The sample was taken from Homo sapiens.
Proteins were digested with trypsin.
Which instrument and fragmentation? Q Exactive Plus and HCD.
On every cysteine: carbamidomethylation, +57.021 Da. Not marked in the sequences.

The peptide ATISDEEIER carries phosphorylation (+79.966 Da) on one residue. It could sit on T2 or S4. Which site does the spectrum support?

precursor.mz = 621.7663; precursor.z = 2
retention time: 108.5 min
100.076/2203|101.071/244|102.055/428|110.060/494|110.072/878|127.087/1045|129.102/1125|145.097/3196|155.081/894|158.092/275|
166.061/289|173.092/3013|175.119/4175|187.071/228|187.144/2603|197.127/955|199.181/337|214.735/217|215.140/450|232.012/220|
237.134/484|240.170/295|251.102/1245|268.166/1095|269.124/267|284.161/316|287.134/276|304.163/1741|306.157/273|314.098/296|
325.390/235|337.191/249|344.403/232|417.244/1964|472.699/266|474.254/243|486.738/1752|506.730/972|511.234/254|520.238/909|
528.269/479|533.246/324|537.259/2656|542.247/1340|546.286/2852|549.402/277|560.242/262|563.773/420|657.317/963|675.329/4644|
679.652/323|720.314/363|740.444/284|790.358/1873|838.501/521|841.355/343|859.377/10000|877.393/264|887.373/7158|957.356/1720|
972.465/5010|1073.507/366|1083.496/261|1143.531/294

Modified at S4: ATIS(+79.97)DEEIER. b2 at 173.092 and y7 at 957.356: consistent with S4, not with T2.

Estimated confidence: 99%
Labelled peaks: {"y1": 175.119, "y2": 304.163, "y3": 417.244, "y4": 546.286, "y5": 675.329, "y6": 790.358, "y7": 957.356, "b2": 173.092, "y1-NH3": 158.092, "y2-NH3": 287.134, "y5-H2O": 657.317, "y7-H3PO4": 859.377, "y8-H3PO4": 972.465, "y8-H3PO4^2": 486.738, "y9-H3PO4": 1073.507, "y9-H3PO4^2": 537.259, "b2-H2O": 155.081, "b3-H2O": 268.166, "a2": 145.097, "int(TI-CO)": 187.144, "int(TI-H2O)": 197.127, "int(TI)": 215.140, "Imm-E": 102.055}